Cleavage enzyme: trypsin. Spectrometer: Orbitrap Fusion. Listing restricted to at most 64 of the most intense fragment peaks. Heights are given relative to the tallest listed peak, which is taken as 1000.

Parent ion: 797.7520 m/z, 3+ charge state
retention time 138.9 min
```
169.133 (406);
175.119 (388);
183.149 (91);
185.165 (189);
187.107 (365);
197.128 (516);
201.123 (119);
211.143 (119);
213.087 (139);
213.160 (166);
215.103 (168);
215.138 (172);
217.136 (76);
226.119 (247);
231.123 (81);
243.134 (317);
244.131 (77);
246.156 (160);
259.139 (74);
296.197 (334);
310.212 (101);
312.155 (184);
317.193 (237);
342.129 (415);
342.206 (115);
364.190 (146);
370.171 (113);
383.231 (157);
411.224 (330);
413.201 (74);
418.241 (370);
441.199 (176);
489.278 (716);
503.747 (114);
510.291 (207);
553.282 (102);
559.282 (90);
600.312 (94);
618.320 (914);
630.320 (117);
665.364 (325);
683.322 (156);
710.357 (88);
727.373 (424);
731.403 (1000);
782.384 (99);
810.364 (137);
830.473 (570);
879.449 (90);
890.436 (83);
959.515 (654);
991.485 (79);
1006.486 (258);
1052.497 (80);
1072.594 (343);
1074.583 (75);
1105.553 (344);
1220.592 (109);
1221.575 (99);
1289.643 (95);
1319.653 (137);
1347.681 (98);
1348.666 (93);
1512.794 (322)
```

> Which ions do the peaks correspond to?
175.12 y1 | 246.16 y2 | 317.19 y3 | 418.24 y4 | 489.28 y5 | 618.32 y6 | 731.40 y7 | 830.47 y8 | 959.52 y9 | 1072.59 y10 | 1512.79 y14 | 215.10 b2 | 312.16 b3 | 411.22 b4 | 510.29 b5 | 879.45 b9 | 1319.65 b13 | 600.31 y6-H2O | 187.11 a2 | 383.23 a4 | 169.13 int VP-CO | 185.17 int VL-CO | 197.13 int VP | 213.09 int PD | 213.16 int VL | 215.14 int LE-CO | 226.12 int PQ | 243.13 int LE | 244.13 int VSG | 296.20 int VPV | 342.13 int PDE | 370.17 int SGPQ | 441.20 int PDEV | 683.32 int PDEVLE

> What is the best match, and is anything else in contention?
  DVPVVSGPQPDEVLEVIEATAAR	almost certain, 99%
Further peaks fit a co-eluting peptide: IPVLVDGDHVITDSSAIMTYLADKHGQLTYPAGTPER/5 at m/z 797.01, with 211.14 b2 | 310.21 b3 | 559.28 y5 | 630.32 y6 | 727.37 y7 | 890.44 y8 | 991.49 y9 | 1289.64 y12